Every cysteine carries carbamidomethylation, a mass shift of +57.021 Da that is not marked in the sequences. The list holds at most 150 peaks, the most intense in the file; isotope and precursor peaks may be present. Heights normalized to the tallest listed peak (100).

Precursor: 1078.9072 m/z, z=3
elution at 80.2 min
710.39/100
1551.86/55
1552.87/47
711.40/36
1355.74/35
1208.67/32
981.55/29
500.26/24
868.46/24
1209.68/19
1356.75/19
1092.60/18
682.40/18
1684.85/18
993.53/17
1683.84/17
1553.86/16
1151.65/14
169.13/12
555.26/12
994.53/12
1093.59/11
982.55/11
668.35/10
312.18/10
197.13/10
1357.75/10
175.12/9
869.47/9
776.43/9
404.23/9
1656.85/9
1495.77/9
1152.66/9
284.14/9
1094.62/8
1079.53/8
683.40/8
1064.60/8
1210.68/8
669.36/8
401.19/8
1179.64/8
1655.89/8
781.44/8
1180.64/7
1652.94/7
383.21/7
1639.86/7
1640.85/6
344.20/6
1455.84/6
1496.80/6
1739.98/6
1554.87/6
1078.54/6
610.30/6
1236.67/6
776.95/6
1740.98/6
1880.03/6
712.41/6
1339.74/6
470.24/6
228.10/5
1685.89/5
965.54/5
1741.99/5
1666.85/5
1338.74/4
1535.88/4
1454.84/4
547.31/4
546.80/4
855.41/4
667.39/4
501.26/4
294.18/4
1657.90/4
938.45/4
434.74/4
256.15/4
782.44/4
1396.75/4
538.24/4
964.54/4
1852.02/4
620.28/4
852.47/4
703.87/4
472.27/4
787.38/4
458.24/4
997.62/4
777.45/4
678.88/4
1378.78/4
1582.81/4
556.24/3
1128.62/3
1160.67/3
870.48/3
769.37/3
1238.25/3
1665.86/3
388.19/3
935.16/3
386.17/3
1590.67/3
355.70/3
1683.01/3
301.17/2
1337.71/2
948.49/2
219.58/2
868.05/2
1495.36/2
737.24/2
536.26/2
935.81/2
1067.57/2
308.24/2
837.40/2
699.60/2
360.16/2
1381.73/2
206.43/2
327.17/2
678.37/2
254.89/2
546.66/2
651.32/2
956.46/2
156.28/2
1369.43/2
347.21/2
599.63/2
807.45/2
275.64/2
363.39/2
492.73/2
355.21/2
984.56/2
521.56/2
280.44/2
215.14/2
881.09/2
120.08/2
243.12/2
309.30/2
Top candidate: (+43.01)-SNRVPIPWVSGTSASTPVFGGILSLINEHR
Probability correct: 99%
Monoisotopic mass: 3233.6945 Da; From protein: Tripeptidyl-peptidase 1 (TPP1, O14773); Organism: Homo sapiens; Measured neutral mass: 3233.700 Da
Fragment ions:
imm(F)	120.08
int(VP-CO)	169.13
y1	175.12
int(VP)	197.13
int(PW-CO)	256.15
int(PW)	284.14
y2	312.18
int(PVF)	344.20
b6++	355.70
int(PWV)	383.21
b3	401.19
b7++	404.23
y7++	434.74
int(PVFGG)	458.24
int(PWVS)	470.24
b4	500.26
b4 M+1	501.26
y4-NH3	538.24
b9++	546.80
b9++ M+1	547.31
y4	555.26
y5-NH3	651.32
y5	668.35
y5 M+1	669.36
y12++	678.37
a6	682.40
a6 M+1	683.40
b13-H2O++	703.87
b6	710.39
b6 M+1	711.40
b6 M+2	712.41
y14++	776.43
y6	781.44
y6 M+1	782.44
b7	807.45
y7	868.46
y7 M+1	869.47
y7 M+2	870.48
a8	965.54
y8	981.55
y8 M+1	982.55
b8	993.53
b8 M+1	994.53
a9	1064.60
b9	1092.60
b9 M+1	1093.59
y9	1094.62
y10	1151.65
y10 M+1	1152.66
b10	1179.64
b10 M+1	1180.64
y11	1208.67
y11 M+1	1209.68
y11 M+2	1210.68
b11	1236.67
b12	1337.71
y12-NH3	1338.74
y12-NH3 M+1	1339.74
y12	1355.74
y12 M+1	1356.75
y12 M+2	1357.75
y13	1454.84
y13 M+1	1455.84
b14	1495.77
y14	1551.86
y14 M+1	1552.87
y14 M+2	1553.86
y14 M+3	1554.87
b15	1582.81
y15	1652.94
b16-H2O	1665.86
b16-NH3	1666.85
b16	1683.84
b16 M+1	1684.85
y18-H2O	1880.03

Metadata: Source species: Homo sapiens. Sample conditions: clinical group: histologically normal; time: adult; material: monocytes; extract: basic reversed-phase peptide fractionation; method: basic reversed-phase fractionation, LTQ Orbitrap Elite; fraction: 06. Which fragmentation method? HCD.